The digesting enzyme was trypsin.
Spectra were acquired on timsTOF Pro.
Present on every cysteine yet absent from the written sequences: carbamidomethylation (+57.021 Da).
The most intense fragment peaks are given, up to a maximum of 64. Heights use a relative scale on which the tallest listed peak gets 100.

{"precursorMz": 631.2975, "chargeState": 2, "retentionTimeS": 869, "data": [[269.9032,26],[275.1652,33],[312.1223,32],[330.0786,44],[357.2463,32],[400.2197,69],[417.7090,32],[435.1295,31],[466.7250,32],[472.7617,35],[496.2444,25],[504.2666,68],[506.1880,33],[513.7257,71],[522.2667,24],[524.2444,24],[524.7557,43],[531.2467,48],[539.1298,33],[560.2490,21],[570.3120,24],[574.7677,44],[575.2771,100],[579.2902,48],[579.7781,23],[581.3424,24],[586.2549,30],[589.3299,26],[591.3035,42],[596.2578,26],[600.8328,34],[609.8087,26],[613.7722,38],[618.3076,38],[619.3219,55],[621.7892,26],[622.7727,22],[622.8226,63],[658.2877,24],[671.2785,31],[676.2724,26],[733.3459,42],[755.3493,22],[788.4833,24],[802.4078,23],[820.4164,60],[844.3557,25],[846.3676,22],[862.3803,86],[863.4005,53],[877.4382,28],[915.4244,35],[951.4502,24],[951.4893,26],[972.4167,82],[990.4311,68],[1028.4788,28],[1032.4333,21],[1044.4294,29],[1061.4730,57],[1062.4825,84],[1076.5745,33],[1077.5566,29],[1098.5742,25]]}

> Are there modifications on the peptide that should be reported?
No, nothing to report.

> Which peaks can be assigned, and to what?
[(400.2197, "b4"), (504.2666, "y4"), (531.2467, "y9++"), (618.3076, "y5"), (733.3459, "y6"), (844.3557, "y7-H2O"), (862.3803, "y7"), (972.4167, "y8-H2O"), (990.4311, "y8"), (1044.4294, "y9-NH3"), (1061.4730, "y9")]

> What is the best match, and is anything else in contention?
{"SLAQEDNVEEK": 0.99}

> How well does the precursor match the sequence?
Theoretical m/z 631.2990; mass error -2.3 ppm.

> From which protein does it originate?
Acid phosphatase (CCNA_00363, A0A0H3C548), residues 72 to 82.

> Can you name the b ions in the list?
b4.